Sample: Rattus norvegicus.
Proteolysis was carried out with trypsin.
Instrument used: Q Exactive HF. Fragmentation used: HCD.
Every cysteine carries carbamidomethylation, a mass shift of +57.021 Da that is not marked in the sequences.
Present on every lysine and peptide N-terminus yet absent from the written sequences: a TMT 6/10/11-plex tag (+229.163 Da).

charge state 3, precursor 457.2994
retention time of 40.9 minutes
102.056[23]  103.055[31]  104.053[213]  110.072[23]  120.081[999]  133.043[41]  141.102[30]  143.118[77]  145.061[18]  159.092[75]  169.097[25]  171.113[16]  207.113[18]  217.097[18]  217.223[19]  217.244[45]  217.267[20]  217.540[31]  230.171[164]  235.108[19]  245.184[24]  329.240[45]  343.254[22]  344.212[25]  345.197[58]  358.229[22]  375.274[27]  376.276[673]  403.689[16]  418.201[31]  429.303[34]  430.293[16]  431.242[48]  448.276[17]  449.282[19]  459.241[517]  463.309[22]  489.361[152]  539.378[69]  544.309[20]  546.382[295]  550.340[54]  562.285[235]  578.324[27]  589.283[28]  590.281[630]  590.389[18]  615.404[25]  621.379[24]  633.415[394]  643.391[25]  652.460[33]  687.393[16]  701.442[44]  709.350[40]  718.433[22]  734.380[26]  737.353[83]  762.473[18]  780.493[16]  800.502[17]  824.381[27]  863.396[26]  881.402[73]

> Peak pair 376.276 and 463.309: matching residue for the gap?
Between the peaks lies a gap of 87.033, matching serine (S), for which the residue mass is 87.032.

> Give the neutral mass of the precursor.
By the relation M = (m/z − 1.00728) × 3, M is 1368.876 Da.

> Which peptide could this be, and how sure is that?
1. VPLIPASSK (0.99)

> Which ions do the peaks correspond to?
y1+ +K	376.276
y2+ +S	463.309
y3+ +S	550.340
y4+ +A	621.379
y5+ +P	718.433
b1+ +V	329.240
b3+ +PL	539.378
b4+ +I	652.460
tag ion	230.171

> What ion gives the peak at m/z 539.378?
The peak at m/z 539.378 is b3+: the first 3 residues (VPL), charge 1+.

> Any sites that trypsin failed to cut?
None.

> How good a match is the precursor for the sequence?
We calculate m/z 457.2988, so the error is +1.3 ppm.